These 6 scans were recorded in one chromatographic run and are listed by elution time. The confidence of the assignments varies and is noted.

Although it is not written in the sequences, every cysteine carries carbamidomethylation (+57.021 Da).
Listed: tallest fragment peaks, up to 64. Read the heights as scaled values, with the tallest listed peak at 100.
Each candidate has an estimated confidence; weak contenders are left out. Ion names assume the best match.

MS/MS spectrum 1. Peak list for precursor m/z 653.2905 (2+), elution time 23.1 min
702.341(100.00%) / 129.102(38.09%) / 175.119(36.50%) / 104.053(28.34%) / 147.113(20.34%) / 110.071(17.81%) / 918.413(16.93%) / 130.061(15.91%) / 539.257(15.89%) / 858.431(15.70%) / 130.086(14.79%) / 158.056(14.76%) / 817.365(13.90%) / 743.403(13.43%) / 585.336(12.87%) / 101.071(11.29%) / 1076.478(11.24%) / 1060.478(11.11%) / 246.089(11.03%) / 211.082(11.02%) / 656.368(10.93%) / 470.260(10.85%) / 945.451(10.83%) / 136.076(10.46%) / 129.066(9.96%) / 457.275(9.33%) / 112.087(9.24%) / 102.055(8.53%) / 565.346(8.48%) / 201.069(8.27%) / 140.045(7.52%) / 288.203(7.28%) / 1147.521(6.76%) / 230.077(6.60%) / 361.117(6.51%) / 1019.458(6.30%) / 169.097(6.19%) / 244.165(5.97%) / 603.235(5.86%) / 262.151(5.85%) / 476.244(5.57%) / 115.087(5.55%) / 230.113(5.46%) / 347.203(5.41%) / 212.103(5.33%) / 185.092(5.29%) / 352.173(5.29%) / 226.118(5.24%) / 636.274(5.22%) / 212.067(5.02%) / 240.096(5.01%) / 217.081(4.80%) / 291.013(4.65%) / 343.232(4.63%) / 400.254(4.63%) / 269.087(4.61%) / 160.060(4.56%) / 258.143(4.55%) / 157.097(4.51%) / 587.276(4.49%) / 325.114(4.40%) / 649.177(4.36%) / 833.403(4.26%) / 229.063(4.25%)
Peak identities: 104.05 = imm(M), 129.10 = y1-H2O+, 130.09 = y1-NH3+, 147.11 = y1+, 212.10 = internal GGP, 229.06 = b2-NH3+, 246.09 = b2+, 343.23 = y3+, 361.12 = b3+, 400.25 = y4+, 457.28 = y5+, 585.34 = y7+, 656.37 = y8+, 743.40 = y9+, 858.43 = y10+, 945.45 = y11+, 1060.48 = y12+
Proposed peptides:
1) MNDSN(deam)SAGAGGPVK | 99%
Matched intensity: 31%; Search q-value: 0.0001; Measured neutral mass: 1304.566 Da

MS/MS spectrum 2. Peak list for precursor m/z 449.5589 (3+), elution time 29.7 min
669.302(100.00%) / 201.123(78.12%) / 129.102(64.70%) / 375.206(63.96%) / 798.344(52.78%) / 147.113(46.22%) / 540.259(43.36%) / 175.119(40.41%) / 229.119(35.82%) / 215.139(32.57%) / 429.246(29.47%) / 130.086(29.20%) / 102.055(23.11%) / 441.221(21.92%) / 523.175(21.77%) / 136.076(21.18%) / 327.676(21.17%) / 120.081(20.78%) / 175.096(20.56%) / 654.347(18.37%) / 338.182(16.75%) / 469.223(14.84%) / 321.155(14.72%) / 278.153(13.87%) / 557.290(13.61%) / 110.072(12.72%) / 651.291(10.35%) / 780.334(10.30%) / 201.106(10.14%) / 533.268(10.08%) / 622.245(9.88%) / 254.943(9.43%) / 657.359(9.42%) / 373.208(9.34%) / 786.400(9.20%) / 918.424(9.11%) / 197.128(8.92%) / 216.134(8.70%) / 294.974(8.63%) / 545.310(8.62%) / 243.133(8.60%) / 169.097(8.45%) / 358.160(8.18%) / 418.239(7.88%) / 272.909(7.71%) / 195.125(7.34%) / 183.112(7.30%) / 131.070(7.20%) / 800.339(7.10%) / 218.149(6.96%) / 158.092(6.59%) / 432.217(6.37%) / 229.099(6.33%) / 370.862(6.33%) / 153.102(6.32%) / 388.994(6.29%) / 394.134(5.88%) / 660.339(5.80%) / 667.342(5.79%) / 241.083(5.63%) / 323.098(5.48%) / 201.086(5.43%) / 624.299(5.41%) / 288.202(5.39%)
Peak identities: 102.06 = imm(E), 129.10 = y1-H2O+, 130.09 = y1-NH3+, 147.11 = y1+, 278.15 = y2+, 375.21 = y3+, 429.25 = b4+, 545.31 = y5+, 624.30 = y11++, 660.34 = y6+, 918.42 = y8+
Proposed peptides:
1) VNSKEEN(deam)GIPMK | 98%
Matched intensity: 26%; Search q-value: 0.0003; Measured neutral mass: 1345.655 Da

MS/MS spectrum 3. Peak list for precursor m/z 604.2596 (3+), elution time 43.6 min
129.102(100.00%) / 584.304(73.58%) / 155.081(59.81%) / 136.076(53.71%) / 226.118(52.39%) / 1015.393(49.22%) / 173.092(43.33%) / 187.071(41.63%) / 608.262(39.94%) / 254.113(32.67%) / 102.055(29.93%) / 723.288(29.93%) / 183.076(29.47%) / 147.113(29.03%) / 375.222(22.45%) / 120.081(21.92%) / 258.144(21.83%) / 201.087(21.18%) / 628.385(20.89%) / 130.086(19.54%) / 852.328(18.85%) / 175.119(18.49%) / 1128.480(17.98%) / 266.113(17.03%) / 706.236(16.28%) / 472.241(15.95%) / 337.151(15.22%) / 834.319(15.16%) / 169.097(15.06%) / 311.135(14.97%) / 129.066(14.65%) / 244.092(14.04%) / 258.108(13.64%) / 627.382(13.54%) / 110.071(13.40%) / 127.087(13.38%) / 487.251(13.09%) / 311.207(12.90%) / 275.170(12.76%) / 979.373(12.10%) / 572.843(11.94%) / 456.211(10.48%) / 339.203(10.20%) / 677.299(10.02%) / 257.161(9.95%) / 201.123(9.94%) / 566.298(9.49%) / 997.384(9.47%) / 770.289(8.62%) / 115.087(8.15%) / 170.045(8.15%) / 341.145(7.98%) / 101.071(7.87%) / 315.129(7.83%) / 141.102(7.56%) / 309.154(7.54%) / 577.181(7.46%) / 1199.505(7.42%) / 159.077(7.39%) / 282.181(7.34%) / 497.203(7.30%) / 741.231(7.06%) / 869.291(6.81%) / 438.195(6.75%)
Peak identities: 101.07 = imm(Q), 102.06 = a1+, 127.09 = internal GP-CO, 129.07 = internal AG, 129.10 = y1-H2O+, 130.09 = y1-NH3+, 136.08 = imm(Y), 141.10 = internal PA-CO, 147.11 = y1+, 155.08 = internal GP, 159.08 = internal GE-CO, 169.10 = internal PA, 173.09 = a2+, 183.08 = b2-H2O+, 187.07 = internal GE, 201.09 = b2+, 226.12 = internal GPA, 244.09 = internal DQ, 254.11 = b3-H2O+, 257.16 = y2-H2O+, 258.11 = internal AGE, 258.14 = y2-NH3+, 275.17 = y2+, 282.18 = internal PAL, 311.14 = b4-H2O+, 315.13 = internal AGEG, 339.20 = internal GPAL, 341.15 = internal PDQ, 438.20 = internal PPDQ, 487.25 = y4+, 497.20 = b6-H2O+, 566.30 = y5-H2O+, 584.30 = y5+, 677.30 = y12++, 723.29 = y6+, 834.32 = y7-H2O+, 852.33 = y7+, 997.38 = y8-H2O+, 1015.39 = y8+, 1128.48 = y9+, 1199.51 = y10+
Proposed peptides:
1) EAAGEGPALYEDPPDQK + an aluminium ion in place of three protons (+23.958 Da) (site open) | 90%
Measured neutral mass: 1809.757 Da

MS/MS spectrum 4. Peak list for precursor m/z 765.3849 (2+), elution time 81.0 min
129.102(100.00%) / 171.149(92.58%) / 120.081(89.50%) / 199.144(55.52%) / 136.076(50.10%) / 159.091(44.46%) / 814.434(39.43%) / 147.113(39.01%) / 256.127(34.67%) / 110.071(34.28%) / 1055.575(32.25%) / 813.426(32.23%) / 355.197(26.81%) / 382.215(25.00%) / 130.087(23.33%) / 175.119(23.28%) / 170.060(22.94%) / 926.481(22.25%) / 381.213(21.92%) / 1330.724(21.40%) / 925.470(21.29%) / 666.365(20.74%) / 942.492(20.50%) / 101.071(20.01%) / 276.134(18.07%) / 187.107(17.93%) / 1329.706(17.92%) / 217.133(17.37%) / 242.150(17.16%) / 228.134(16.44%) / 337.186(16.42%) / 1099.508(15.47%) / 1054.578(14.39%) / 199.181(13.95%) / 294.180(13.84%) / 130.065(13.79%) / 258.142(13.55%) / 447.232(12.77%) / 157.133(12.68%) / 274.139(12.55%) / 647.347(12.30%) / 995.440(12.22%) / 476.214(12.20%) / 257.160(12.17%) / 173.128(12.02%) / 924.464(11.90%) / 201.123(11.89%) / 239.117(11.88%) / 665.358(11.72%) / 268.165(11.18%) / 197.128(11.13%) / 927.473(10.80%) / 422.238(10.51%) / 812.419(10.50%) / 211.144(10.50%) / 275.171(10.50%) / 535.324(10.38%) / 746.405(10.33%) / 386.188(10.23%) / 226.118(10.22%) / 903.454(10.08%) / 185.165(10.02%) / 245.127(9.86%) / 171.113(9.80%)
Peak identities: 101.07 = imm(Q), 120.08 = imm(F), 129.10 = y1-H2O+, 130.09 = y1-NH3+, 136.08 = imm(Y), 147.11 = y1+, 257.16 = y2-H2O+, 258.14 = y2-NH3+, 275.17 = y2+, 422.24 = y3+, 476.21 = b4+, 535.32 = y4+, 995.44 = b8+
Proposed peptides:
1) (fo)-GFKDQIYDIFQK | 75%
2) none of these | 25%
Measured neutral mass: 1528.755 Da

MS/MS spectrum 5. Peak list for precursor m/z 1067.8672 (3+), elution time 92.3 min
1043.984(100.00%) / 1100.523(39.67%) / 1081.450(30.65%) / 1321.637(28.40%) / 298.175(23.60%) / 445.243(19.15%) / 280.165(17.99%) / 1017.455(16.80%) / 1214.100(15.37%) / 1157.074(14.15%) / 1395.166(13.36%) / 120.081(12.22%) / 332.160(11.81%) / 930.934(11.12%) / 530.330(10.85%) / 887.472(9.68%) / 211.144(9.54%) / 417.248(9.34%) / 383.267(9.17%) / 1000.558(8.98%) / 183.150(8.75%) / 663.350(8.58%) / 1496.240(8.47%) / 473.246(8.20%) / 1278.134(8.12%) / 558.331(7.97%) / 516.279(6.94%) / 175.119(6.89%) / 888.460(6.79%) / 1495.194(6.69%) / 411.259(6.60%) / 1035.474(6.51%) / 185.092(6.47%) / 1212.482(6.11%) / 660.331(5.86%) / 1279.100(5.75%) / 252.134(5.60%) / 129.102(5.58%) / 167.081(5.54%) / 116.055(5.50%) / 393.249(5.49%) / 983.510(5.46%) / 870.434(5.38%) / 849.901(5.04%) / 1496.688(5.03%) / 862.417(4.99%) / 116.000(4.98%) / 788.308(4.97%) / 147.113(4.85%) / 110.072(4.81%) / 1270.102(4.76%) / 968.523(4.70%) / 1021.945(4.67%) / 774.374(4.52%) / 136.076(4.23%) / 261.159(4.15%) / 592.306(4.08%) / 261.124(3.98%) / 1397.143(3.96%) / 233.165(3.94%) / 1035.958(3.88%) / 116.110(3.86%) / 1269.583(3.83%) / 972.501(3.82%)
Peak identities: 120.08 = imm(F), 136.08 = imm(Y), 175.12 = y1+, 183.15 = a2+, 211.14 = b2+, 280.17 = b3-H2O+, 298.18 = b3+, 383.27 = a4+, 393.25 = b4-H2O+, 411.26 = b4+, 445.24 = internal PSLF, 473.25 = y5+, 530.33 = a5+, 558.33 = b5+, 660.33 = internal PSLFSQ, 862.42 = y10+, 870.43 = b8-NH3+, 887.47 = b8+, 983.51 = b9-NH3+, 1000.56 = b9+, 1035.96 = y20-H2O++, 1270.10 = y24-H2O++, 1279.10 = y24++
Proposed peptides:
1) LPSLFSQNIIPEYGM(ox)FQGMR(me)GGGAFPGGSR | 15%
2) LPSLFSQNIIPEYGMFQGM(ox)R(me)GGGAFPGGSR | 15%
3) LPSLFSQNIIPE(me)YGMFQGM(ox)RGGGAFPGGSR | 5%
4) none of these | 65%
Measured neutral mass: 3200.580 Da

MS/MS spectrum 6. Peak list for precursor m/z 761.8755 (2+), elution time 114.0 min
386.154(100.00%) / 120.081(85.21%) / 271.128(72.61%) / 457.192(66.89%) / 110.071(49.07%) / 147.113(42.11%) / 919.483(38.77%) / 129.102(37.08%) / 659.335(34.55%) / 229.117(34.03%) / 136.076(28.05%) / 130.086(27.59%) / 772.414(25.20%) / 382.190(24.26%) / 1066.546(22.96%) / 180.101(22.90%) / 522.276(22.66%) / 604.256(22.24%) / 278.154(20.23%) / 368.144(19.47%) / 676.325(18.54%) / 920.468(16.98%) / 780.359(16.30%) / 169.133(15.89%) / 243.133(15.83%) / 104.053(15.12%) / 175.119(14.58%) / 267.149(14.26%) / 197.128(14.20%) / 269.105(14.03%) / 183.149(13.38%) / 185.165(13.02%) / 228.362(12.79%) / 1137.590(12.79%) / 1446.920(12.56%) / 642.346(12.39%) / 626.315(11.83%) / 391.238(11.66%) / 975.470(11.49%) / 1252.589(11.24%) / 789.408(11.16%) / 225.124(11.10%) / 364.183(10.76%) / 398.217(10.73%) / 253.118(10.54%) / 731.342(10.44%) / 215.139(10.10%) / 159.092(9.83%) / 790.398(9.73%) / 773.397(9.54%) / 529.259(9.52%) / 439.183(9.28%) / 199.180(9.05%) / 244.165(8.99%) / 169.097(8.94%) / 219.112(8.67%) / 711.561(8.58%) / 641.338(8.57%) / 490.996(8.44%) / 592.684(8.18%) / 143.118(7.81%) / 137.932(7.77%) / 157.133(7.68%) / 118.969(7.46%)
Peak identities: 104.05 = imm(M), 110.07 = imm(H), 120.08 = imm(F), 129.10 = y1-H2O+, 130.09 = y1-NH3+, 147.11 = y1+, 219.11 = internal AF, 229.12 = internal LD, 243.13 = a2+, 253.12 = b2-H2O+, 269.11 = internal HM, 271.13 = b2+, 278.15 = y2+, 368.14 = b3-H2O+, 382.19 = internal LHM, 386.15 = b3+, 391.24 = y3+, 398.22 = internal FLH, 439.18 = b4-H2O+, 457.19 = b4+, 522.28 = y4+, 529.26 = internal FLHM, 604.26 = b5+, 659.34 = y5+, 772.41 = y6+, 919.48 = y7+, 1066.55 = y8+, 1137.59 = y9+
Proposed peptides:
1) (fo)-ELDAFFLHMLMK | 85%
2) none of these | 15%
Matched intensity: 67%; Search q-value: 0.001; Measured neutral mass: 1521.736 Da

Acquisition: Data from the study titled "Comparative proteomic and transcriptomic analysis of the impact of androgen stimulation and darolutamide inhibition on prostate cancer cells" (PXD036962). Species sampled: Homo sapiens. Recorded for this sample: strain: VCaP; material: prostate cancer cell line. The digestion used trypsin. Instrument = Q Exactive Plus; fragmentation = HCD.